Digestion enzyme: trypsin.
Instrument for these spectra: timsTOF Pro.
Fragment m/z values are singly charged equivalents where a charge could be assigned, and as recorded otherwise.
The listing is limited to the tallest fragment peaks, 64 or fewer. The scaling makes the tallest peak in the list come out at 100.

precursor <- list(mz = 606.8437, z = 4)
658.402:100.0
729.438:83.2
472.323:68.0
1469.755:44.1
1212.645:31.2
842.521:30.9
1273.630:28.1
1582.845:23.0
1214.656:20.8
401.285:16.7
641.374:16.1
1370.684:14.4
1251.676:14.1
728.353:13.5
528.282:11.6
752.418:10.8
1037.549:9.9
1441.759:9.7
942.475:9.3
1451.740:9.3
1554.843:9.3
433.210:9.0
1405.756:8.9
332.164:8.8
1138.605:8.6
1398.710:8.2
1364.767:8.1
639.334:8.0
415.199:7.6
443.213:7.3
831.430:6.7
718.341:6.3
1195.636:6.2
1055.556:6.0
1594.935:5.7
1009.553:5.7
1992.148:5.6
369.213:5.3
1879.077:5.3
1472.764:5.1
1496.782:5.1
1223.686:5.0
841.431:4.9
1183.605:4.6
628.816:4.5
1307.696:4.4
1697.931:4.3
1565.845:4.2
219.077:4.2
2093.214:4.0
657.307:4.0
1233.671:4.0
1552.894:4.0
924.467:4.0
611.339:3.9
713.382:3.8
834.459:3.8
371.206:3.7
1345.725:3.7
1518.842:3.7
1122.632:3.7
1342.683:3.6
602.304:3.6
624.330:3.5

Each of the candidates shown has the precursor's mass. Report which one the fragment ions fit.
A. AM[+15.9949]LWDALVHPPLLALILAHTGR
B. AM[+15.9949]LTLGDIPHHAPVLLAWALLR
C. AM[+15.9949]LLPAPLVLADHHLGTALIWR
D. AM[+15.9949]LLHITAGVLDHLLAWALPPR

The answer is B. The b and y ion matches total 3 for A, 18 for B, 4 for C and 4 for D.

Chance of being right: 0.99
What each peak is: [(401.285, "y3"), (472.323, "y4"), (658.402, "y5"), (729.438, "y6"), (842.521, "y7"), (1879.077, "y17"), (1992.148, "y18"), (2093.214, "y19"), (219.077, "b2"), (332.164, "b3"), (433.210, "b4"), (718.341, "b7"), (831.430, "b8"), (1273.630, "b12"), (1370.684, "b13"), (1469.755, "b14"), (1582.845, "b15"), (528.282, "b15 3+"), (641.374, "y5-NH3"), (369.213, "b4-CH4SO"), (415.199, "b4-H2O"), (1405.756, "b14-CH4SO"), (1451.740, "b14-H2O"), (1518.842, "b15-CH4SO"), (1342.683, "a13"), (1441.759, "a14"), (1554.843, "a15"), (371.206, "internal LAW"), (443.213, "internal PHHA"), (639.334, "internal PHHAPV")]